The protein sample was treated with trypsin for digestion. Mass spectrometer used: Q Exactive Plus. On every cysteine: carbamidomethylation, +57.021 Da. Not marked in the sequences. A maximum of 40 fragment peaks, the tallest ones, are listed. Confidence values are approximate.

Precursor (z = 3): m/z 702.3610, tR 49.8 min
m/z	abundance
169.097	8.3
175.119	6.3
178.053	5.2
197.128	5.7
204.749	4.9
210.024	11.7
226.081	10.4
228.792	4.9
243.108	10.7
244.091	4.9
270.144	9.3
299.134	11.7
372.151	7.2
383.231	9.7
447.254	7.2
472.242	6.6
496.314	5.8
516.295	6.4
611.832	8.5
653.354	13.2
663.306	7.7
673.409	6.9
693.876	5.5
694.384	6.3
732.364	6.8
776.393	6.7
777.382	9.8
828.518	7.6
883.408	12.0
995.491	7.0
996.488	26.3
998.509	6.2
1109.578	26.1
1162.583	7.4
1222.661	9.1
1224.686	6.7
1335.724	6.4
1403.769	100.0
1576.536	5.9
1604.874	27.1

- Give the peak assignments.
  175.119 [y1], 516.295 [y4], 653.354 [y5], 611.832 [y10²⁺], 1335.724 [y11], 1604.874 [y14], 244.091 [b2], 372.151 [b3], 883.408 [b8], 996.488 [b9], 1109.578 [b10], 1222.661 [b11], 226.081 [b2-H2O], 270.144 [internal PAT], 496.314 [internal PATIL]

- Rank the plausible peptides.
  (ac)-SNQEPATILLIDDHPMLR (prob. 0.99)

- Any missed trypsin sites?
  Missed sites: 0.

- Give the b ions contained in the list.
  b2, b3, b8, b9, b10 and b11.